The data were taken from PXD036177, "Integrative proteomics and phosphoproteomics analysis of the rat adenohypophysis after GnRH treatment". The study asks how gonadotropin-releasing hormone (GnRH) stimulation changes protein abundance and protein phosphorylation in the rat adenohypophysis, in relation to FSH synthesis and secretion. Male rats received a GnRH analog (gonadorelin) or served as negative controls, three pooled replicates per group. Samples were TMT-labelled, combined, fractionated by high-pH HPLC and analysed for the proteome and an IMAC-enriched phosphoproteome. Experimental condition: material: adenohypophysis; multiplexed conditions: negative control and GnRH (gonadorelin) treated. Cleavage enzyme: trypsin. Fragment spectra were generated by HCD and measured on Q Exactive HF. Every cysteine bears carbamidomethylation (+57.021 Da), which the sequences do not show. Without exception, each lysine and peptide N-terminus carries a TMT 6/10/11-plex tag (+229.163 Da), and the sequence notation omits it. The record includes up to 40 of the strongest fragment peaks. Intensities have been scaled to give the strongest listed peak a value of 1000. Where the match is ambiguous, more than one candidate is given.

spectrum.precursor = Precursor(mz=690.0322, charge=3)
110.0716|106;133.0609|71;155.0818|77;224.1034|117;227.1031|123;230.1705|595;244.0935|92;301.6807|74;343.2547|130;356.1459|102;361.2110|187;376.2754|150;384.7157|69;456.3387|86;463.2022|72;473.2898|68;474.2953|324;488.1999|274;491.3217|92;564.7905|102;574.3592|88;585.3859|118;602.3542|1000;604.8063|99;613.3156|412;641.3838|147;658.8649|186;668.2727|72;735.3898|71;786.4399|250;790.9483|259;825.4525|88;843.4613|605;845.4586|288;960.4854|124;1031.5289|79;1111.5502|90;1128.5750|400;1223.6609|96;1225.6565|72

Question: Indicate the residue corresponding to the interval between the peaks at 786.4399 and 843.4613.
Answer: They sit 57.0214 apart, and that matches glycine (G) (residue mass 57.0215).

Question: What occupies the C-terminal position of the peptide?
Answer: Asparagine, written N.

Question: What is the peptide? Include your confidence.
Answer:
#1 MLQPSGPPADKPEEN | confident, 99%

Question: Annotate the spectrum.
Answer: y1 133.0609, y4 488.1999, y5 845.4586, y6 960.4854, y7 1031.5289, y8 1128.5750, y8++ 564.7905, y9++ 613.3156, b1 361.2110, b2 474.2953, b3 602.3542, b5 786.4399, b6 843.4613, b11++ 790.9483, y2-H2O 244.0935, y8-NH3 1111.5502, y9-NH3++ 604.8063, b6-H2O 825.4525, a3 574.3592, internal GP 155.0818, internal PE 227.1031, internal PEE 356.1459, internal DK 473.2898, internal PADK 641.3838, whole tag 230.1705